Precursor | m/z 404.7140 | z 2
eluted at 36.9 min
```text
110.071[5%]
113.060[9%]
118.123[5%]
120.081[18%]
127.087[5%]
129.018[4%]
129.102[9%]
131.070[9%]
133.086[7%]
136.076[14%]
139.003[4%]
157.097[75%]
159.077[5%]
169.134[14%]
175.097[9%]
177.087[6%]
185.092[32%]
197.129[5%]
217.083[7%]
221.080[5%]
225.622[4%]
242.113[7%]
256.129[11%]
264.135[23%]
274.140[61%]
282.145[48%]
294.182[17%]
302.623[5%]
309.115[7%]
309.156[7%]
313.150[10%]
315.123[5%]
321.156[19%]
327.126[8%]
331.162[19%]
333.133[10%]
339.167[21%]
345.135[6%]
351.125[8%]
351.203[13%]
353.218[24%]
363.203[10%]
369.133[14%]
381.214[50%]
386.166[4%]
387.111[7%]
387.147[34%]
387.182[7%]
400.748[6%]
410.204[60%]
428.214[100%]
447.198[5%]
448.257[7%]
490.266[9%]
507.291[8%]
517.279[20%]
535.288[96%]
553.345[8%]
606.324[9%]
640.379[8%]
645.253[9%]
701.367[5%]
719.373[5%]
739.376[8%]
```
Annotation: 157.10 is a2; 159.08 is y2-18; 169.13 is int PV-28; 177.09 is y2; 185.09 is b2; 197.13 is int PV; 242.11 is int GPS; 256.13 is y3-18; 264.14 is b3-18; 274.14 is y3; 282.15 is b3; 294.18 is int PPV; 313.15 is y4-18; 331.16 is y4; 339.17 is int PGPS; 351.20 is int PVPG; 353.22 is a4; 363.20 is b4-18; 381.21 is b4; 410.20 is y5-18; 428.21 is y5; 448.26 is int PPVPG; 507.29 is a6; 517.28 is b6-18; 535.29 is b6; 606.32 is y7-18; 701.37 is b8-18; 719.37 is b8
Sequence: SPPVPGPSA (near certain)
Modified residues: none | Formula: C36H57N9O12 | Precursor mass error: +1.0 ppm | Intensity explained: 71% | Backbone bonds with an ion: 7 of 8 | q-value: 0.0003 | Protein: F-box only protein 28 (FBXO28, Q9NVF7) | Order taken from the database: S1-P2

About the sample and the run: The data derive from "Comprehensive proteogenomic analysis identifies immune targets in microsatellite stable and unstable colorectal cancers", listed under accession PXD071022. This sample is of Homo sapiens origin. Conditions of this sample: material: primary tumor tissue (large intestine); clinical group: mucinous adenocarcinoma; extract: HLA class I peptides (W6/32 immunoprecipitation). These are peptides measured without any protease digest. The instrument used was Orbitrap Ascend.